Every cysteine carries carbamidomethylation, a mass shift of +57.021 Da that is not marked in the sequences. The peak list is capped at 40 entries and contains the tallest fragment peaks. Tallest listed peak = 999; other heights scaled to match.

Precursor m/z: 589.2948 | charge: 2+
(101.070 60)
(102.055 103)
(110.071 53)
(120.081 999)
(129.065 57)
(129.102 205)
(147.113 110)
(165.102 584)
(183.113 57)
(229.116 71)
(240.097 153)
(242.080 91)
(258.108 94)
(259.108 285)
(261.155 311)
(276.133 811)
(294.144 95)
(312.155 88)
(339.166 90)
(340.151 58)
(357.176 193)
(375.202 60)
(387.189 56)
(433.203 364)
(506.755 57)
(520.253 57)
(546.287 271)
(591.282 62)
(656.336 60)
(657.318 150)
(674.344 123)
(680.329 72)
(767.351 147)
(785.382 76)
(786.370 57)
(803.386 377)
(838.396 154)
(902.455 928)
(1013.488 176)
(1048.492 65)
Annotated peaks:
147.113 → y1
261.155 → y2
433.203 → y4
546.287 → y5
674.344 → y6
803.386 → y7
902.455 → y8
276.133 → b2
375.202 → b3
129.102 → y1-H2O
656.336 → y6-H2O
657.318 → y6-NH3
506.755 → y9-H2O^2+
259.108 → b2-NH3
785.382 → b7-NH3
229.116 → internal VE
240.097 → internal EQ-H2O
258.108 → internal EQ
339.166 → internal QVE-H2O
357.176 → internal QVE
101.070 → imm(Q)
102.055 → imm(E)
120.081 → imm(F)
Top candidate: FQVEQIGDNK
Match confidence: very high, 99%
Calculated mass: 1176.5775 Da; Matched intensity: 75%; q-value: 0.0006; Observed mass: 1176.575 Da; Order not fixed by the main ion series: F1-Q2, G7-D8

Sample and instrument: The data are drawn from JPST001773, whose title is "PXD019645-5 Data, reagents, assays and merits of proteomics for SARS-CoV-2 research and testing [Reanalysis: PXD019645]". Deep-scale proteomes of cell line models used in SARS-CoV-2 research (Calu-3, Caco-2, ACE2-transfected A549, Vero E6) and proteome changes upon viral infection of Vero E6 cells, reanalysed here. The peptides come from proteins digested with trypsin. Run on Orbitrap Fusion Lumos.